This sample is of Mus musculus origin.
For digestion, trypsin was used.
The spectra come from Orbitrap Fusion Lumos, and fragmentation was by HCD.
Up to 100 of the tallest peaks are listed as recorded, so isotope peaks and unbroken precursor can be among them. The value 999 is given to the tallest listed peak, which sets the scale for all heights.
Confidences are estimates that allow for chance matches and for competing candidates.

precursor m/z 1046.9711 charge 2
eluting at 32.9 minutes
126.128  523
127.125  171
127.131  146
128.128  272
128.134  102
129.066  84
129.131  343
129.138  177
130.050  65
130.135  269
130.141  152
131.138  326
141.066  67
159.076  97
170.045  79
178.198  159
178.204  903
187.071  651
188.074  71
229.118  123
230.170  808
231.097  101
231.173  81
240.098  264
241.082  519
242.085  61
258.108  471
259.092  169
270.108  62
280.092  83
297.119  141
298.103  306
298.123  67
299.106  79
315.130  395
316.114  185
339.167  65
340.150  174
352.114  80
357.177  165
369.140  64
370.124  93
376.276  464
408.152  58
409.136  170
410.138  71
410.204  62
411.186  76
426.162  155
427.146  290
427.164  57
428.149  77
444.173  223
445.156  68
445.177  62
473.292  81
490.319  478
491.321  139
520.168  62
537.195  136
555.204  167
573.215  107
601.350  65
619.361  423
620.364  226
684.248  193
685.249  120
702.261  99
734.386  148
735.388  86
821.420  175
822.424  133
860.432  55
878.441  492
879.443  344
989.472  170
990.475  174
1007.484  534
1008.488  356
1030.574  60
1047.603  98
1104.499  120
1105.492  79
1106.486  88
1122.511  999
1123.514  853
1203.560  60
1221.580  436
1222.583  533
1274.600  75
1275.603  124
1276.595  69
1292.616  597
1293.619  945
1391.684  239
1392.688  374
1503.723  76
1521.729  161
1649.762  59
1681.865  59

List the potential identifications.
EEGEQEVAVDEGSDENK[TMT6plex] (almost certain)

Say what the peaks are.
1122.511  y8
1293.619  y10 13C
1123.514  y8 13C
230.170  intact tag
187.071  internal EG
1292.616  y10
1007.484  y7
1222.583  y9 13C
126.128  tag reporter
241.082  b2-H2O
878.441  y6
490.319  y2
258.108  internal EQ
376.276  y1
1221.580  y9
619.361  y3
315.130  internal GEQ
1392.688  y11 13C
1008.488  y7 13C
879.443  y6 13C
129.131  tag reporter
131.138  tag reporter
298.103  b3-H2O
427.146  b4-H2O
128.128  tag reporter
130.135  tag reporter
240.098  internal EQ-H2O
1391.684  y11
620.364  y3 13C
444.173  internal EGEQ
684.248  b6-H2O
316.114  b3
129.138  tag reporter
821.420  y5
990.475  y7-H2O 13C
127.125  tag reporter
989.472  y7-H2O
259.092  b2
555.204  b5-H2O
357.177  internal QEV
130.141  tag reporter
734.386  y4
127.131  tag reporter
297.119  internal GEQ-H2O
491.321  y2 13C
822.424  y5 13C
229.118  internal EV
1104.499  y8-H2O
685.249  b6-H2O 13C
573.215  b5
128.134  tag reporter
231.097  a2
702.261  b6
159.076  internal EG-CO
735.388  y4 13C
231.173  intact tag 13C
473.292  y2-NH3
299.106  b3-H2O 13C
428.149  b4-H2O 13C
1274.600  y10-H2O
188.074  internal EG 13C
445.156  b4
298.123  internal GEQ-H2O 13C
601.350  y3-H2O
339.167  internal QEV-H2O
445.177  internal EGEQ 13C
242.085  b2-H2O 13C
1203.560  y9-H2O
860.432  y6-H2O

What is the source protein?
High mobility group nucleosome-binding domain-containing protein 5 (Hmgn5, Q9JL35), residues 364 to 380.

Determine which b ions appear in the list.
b2, b3, b4, b5 and b6.

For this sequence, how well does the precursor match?
The m/z should be 1046.9714 in theory, so the error is -0.3 ppm.

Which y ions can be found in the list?
y1, y2, y3, y4, y5, y6, y7, y8, y9, y10 and y11.